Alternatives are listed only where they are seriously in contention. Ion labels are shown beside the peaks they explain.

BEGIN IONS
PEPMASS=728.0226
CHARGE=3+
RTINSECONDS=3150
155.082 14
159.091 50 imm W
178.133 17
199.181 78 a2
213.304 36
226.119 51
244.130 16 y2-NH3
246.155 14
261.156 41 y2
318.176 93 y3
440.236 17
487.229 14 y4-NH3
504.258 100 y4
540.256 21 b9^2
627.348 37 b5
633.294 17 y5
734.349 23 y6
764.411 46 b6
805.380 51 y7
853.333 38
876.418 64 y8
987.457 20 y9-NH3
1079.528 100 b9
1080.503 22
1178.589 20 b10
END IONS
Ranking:
* LLERDHAEDVQAATEWGNK, probability 99%
Mods: none
Formula: C93H144N28O33
Theoretical neutral mass: 2181.0451 Da
Precursor error: +0.4 ppm
Bond coverage: 11 of 18

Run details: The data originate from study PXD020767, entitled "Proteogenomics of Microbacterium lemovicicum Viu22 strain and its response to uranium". The sample is from Microbacterium sp. LEw-1055. Experimental condition: strain: Viu22. Protein cleavage by trypsin. The peptides were measured on Q Exactive HF.